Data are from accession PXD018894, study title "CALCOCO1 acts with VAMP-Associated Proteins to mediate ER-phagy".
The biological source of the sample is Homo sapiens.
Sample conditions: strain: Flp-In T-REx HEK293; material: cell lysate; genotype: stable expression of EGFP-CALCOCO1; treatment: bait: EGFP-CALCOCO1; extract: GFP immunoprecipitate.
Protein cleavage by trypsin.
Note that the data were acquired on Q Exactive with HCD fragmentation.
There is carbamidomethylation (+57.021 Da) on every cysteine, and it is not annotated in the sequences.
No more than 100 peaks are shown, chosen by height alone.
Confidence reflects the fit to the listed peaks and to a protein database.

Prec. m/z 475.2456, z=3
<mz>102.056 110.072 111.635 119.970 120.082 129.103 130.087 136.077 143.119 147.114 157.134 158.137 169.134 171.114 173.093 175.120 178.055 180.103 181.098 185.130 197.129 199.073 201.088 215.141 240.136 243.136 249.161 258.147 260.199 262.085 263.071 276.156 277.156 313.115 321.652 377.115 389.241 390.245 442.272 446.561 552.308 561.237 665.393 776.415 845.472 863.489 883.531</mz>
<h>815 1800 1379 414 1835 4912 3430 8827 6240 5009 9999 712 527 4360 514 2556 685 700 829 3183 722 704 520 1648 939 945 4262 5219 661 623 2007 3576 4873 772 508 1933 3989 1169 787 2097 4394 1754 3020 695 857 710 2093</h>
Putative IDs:
  ALM(ox)DNPTLYLEK (0.99)
Calculated monoisotopic mass: 1422.7065 Da | Mass error: +6.0 ppm | Taxon: Homo sapiens | Order taken from the database: A1-L2, M3-N5, P6-T7
Peak assignments: a2 at 157.134, Imm-Y at 136.077, y2-H2O at 258.147, y1 at 147.114, y1-H2O at 129.103, internal-LY at 277.156, y4 at 552.308, internal-LY-CO at 249.161, y3 at 389.241, y2 at 276.156, y1-NH3 at 130.087, b2 at 185.130, y5 at 665.393, internal-M(ox)D at 263.071, internal-M(ox)DN at 377.115, b5 at 561.237, internal-TL at 215.141, y3 13C at 390.245, internal-LE at 243.136, y7-H2O at 845.472, Imm-E at 102.056, internal-TL-H2O at 197.129, a2 13C at 158.137, y7 at 863.489